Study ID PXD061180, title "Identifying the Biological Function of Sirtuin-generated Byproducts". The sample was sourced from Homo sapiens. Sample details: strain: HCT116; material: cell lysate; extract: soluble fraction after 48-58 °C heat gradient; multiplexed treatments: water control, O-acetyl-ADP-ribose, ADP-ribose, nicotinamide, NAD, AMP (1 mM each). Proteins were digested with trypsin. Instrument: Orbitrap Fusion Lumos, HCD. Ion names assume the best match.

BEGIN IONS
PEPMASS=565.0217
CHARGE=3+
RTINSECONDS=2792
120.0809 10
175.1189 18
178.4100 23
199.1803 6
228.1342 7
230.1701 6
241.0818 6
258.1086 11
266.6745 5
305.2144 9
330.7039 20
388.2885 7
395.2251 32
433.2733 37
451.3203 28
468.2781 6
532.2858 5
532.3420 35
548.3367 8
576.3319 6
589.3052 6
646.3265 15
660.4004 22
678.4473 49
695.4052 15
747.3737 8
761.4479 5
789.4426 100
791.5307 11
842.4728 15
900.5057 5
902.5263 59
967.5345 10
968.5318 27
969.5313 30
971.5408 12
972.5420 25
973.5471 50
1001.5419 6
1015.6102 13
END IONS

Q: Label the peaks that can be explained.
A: 451.3203 (y1), 678.4473 (y3), 791.5307 (y4), 433.2733 (b1), 532.3420 (b2), 660.4004 (b3), 789.4426 (b4), 902.5263 (b5), 1015.6102 (b6), 548.3367 (y2-17), 761.4479 (a4), 228.1342 (internal VQ), 258.1086 (internal QE), 305.2144 (cleaved tag)

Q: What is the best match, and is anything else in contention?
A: [+304.2071]-QVQELIINK[+304.2071] (confidence 99%)

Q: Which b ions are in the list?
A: b1, b2, b3, b4, b5 and b6.

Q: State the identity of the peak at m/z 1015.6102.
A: For m/z 1015.6102, the assignment is b6: the first 6 residues (QVQELI), charge 1+.

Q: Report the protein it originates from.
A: Symplekin (SYMPK, Q92797), residues 57 to 65.

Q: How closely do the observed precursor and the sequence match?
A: m/z (calc) = 565.0216; error = +0.1 ppm.